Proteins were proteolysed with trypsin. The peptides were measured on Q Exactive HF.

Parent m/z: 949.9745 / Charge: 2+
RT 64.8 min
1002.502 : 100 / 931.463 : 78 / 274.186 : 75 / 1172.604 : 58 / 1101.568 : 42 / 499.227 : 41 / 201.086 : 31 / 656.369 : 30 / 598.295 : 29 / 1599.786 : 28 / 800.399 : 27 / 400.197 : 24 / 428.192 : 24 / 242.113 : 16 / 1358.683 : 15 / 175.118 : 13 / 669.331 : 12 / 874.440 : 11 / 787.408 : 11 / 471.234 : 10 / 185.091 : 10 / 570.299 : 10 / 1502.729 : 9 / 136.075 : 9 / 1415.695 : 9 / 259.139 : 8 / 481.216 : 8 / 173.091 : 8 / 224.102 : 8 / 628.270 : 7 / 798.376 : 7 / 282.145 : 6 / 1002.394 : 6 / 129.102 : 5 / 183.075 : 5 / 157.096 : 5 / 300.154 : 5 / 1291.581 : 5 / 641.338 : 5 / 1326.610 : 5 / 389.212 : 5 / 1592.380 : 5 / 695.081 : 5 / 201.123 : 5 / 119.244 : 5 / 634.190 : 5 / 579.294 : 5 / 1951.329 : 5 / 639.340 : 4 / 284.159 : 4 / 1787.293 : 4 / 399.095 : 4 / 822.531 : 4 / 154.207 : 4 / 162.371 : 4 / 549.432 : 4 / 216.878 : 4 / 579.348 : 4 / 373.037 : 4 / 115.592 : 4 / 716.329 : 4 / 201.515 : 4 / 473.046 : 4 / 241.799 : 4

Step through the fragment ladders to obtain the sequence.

The uncharged mass of the precursor at m/z 949.9745 (2+) is 1897.934 Da.

From a start of water plus a proton (19.018), the y ions read from the C-terminal end:
y1 175.118: +156.100 = R
y2 274.186: +99.068 = V
y3 389.212: +115.026 = D
y ion 656.369: +267.157 = an unresolved gap
y ion 787.408: +131.039 = M
y ion 874.440: +87.032 = S
y ion 931.463: +57.023 = G
y ion 1002.502: +71.039 = A
y ion 1101.568: +99.066 = V
y ion 1172.604: +71.036 = A
y ion 1358.683: +186.079 = W
y ion 1415.695: +57.012 = G
y ion 1502.729: +87.034 = S
y ion 1599.786: +97.057 = P
From the final y ion to the full peptide (MH+): 299.16 = a gap that could be L/I + W

b ions, from the N-terminus, starting at a proton (1.007):
b2 201.086: +200.079 = a gap that could be A + E
b3 300.154: +99.068 = V
b ion 798.376: +498.222 = an unresolved gap

Partial sequence: <200.079>VPSGWAVAGSM<267.157>DVR.

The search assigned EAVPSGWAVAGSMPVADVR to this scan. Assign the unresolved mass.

The gap of 200.079 is EA, calculated 200.080.
The gap of 267.157 is PVA, calculated 267.158.
Whole peptide: calculated 1897.936 Da, measured 1897.934.

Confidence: 0.99
Assignments:
  175.118 y(1)+
  274.186 y(2)+
  389.212 y(3)+
  656.369 y(6)+
  787.408 y(7)+
  874.440 y(8)+
  931.463 y(9)+
  1002.502 y(10)+
  1101.568 y(11)+
  1172.604 y(12)+
  1358.683 y(13)+
  1415.695 y(14)+
  1502.729 y(15)+
  1599.786 y(16)+
  800.399 y(16)++
  201.086 b(2)+
  300.154 b(3)+
  798.376 b(8)+
  639.340 y(6)-NH3+
  183.075 b(2)-H2O+
  282.145 b(3)-H2O+
  173.091 a(2)+
  157.096 int. PS-CO
  185.091 int. PS
  224.102 int. PSG-H2O
  242.113 int. PSG
  284.159 int. VPS
  428.192 int. PSGW
  499.227 int. PSGWA
  598.295 int. PSGWAV